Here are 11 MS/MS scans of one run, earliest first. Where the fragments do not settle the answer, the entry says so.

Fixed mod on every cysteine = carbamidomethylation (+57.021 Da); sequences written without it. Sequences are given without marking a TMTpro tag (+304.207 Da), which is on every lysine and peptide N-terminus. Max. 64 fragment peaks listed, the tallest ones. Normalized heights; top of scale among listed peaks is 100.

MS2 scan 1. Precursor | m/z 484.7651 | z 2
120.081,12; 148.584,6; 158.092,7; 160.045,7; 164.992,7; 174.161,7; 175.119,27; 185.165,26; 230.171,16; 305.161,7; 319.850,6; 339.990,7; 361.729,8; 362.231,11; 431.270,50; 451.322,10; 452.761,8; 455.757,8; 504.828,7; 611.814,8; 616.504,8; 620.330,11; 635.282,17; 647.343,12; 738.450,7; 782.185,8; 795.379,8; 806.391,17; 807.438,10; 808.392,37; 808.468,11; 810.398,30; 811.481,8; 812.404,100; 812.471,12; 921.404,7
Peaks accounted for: -
ID: no reliable match

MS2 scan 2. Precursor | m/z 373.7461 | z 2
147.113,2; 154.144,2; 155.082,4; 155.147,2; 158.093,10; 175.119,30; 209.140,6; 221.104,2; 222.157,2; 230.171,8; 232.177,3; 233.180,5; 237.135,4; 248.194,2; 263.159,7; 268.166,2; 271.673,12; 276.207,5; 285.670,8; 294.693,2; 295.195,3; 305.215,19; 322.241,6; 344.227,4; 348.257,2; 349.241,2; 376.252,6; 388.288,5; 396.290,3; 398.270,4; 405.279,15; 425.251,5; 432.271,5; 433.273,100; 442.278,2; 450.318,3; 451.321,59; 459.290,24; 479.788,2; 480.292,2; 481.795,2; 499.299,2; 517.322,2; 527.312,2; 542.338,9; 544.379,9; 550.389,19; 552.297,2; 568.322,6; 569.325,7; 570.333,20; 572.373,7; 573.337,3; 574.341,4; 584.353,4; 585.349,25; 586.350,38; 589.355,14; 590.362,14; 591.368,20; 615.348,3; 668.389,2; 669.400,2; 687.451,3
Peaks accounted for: -
ID: not identified

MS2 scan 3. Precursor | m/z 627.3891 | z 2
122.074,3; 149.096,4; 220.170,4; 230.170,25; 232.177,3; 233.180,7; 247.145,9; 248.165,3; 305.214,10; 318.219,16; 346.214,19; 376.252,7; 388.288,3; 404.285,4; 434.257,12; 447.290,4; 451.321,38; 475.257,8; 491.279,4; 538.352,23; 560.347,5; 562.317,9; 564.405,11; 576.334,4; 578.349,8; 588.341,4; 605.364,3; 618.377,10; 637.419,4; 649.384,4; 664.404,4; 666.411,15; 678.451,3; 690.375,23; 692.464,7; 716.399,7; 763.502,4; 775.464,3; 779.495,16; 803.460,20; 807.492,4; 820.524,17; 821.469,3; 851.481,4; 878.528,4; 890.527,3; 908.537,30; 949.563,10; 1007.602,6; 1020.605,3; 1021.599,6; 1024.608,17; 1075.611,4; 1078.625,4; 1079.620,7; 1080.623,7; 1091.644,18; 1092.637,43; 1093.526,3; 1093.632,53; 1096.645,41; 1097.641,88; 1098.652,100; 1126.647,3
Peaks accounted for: y1 451.321; y2 564.405; y4 692.464; y5 807.492; y6 878.528; b1 376.252; b2 447.290; b3 562.317; b5 690.375; b6 803.460; a6 775.464; whole tag 305.214
ID: AADAGLK
Confidence in the match: 40%

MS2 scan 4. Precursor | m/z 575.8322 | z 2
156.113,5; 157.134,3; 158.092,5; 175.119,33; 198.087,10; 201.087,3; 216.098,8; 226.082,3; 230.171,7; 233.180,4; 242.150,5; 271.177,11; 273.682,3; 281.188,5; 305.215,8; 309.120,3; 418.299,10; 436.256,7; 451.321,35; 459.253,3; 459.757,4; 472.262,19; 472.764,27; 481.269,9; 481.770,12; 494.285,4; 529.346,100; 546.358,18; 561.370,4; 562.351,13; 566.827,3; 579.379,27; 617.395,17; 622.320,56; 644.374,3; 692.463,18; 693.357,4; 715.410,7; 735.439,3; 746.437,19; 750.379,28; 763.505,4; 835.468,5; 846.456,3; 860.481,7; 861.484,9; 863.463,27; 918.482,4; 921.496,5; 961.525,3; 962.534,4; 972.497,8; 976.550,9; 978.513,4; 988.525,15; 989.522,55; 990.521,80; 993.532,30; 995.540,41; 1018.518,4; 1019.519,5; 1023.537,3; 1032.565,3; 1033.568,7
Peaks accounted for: -
ID: no peptide assigned
Several fragments fit a peptide of similar m/z: LQAENTALQK (3+, m/z 575.35): y1 451.321; b2 546.358; y2 579.379; b3 617.395; y3 692.463; b4 746.437; y4 763.505; b5 860.481; b6 961.525; b7 1032.565

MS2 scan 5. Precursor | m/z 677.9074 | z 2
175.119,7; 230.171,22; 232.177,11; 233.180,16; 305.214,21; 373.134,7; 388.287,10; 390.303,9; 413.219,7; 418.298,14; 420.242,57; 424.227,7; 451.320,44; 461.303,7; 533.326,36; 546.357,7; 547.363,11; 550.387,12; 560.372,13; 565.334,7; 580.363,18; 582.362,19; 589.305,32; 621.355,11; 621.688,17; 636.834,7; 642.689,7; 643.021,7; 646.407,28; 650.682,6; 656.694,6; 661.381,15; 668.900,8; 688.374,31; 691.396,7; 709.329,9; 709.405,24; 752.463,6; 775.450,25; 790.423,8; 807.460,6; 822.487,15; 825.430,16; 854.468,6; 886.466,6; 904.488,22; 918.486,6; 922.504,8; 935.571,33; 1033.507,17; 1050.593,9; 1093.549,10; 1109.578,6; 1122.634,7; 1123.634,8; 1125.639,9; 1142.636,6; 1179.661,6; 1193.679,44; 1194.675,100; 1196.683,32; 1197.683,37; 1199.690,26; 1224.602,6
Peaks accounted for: -
ID: none found

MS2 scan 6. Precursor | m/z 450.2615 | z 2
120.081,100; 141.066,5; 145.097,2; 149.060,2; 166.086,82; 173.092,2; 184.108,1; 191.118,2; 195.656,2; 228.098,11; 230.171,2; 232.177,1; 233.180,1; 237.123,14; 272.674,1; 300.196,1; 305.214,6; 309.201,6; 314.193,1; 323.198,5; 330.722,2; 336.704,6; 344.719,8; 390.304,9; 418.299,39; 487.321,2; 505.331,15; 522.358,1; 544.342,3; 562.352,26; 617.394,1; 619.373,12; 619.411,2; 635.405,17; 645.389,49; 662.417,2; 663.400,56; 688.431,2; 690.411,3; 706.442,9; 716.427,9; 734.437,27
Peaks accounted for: -
ID: unidentified

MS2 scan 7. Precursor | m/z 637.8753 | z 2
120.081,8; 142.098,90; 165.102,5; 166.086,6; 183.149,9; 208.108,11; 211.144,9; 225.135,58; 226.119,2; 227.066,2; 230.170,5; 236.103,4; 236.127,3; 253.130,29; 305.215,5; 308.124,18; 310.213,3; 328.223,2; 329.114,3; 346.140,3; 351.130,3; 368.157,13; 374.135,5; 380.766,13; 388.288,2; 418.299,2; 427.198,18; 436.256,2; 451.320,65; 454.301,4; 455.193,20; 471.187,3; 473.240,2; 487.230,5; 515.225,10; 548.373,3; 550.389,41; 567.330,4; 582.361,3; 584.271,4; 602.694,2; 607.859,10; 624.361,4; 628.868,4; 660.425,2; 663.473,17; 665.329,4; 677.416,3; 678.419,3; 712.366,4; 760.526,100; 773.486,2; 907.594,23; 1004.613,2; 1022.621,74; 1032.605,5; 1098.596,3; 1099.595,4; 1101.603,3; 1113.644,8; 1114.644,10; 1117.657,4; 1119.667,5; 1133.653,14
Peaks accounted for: -
ID: none found

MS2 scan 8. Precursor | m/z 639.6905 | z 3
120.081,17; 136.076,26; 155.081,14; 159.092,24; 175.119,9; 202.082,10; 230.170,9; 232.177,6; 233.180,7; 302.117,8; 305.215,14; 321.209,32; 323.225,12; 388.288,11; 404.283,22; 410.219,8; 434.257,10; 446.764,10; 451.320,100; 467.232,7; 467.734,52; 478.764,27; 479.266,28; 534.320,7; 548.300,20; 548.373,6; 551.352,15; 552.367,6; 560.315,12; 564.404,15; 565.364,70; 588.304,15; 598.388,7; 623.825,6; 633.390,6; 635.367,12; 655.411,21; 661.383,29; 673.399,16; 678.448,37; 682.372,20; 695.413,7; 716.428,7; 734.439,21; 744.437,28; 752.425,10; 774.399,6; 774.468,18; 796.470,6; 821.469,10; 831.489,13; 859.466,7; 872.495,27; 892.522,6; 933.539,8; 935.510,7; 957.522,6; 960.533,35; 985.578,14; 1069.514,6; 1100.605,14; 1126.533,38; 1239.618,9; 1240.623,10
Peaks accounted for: y1 451.320; y2 565.364; y3 678.448; b1 404.283; b2 551.352; b4 752.425; b7 1069.514; b8 1126.533; b9 1239.618; Imm-F 120.081; whole tag 305.215; b9 13C 1240.623
ID: VFSNSDDGLINK
Confidence in the match: 98%

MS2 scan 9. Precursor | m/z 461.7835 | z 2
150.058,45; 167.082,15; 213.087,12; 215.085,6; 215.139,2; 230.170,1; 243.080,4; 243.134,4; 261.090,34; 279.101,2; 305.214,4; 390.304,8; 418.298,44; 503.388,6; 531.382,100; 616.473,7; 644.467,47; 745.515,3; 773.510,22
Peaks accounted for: -
ID: no reliable match

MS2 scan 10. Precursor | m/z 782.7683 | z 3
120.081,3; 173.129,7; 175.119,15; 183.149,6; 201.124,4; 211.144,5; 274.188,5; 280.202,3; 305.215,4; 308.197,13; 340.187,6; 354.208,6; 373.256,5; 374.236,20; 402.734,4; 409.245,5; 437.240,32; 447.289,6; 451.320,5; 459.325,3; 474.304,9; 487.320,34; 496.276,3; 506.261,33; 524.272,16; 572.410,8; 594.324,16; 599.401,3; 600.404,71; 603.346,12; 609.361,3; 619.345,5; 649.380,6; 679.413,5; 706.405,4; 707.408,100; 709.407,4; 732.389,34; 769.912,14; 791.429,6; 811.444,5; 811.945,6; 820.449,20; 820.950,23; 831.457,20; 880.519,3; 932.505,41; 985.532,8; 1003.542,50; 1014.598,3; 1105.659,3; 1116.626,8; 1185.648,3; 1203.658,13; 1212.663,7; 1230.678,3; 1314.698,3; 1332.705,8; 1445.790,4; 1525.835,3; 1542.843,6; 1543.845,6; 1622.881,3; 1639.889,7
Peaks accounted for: -
ID: unidentified

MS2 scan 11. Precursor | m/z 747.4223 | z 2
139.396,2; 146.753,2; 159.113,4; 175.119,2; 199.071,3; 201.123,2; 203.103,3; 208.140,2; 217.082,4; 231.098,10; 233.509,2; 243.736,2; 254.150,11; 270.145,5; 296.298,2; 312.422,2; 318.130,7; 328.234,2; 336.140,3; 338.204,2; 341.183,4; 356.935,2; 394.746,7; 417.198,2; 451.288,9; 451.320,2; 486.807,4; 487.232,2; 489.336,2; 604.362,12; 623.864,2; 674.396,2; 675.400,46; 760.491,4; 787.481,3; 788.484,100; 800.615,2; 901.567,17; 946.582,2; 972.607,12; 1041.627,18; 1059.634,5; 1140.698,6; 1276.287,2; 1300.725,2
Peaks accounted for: -
ID: not identified

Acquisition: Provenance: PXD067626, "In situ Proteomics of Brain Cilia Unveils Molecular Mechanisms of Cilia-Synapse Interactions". Derived from Mus musculus. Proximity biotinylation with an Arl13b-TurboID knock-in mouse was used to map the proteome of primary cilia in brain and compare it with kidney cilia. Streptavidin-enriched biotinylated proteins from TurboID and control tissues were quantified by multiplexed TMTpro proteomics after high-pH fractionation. For digestion, trypsin was used. Fragmentation was carried out by HCD.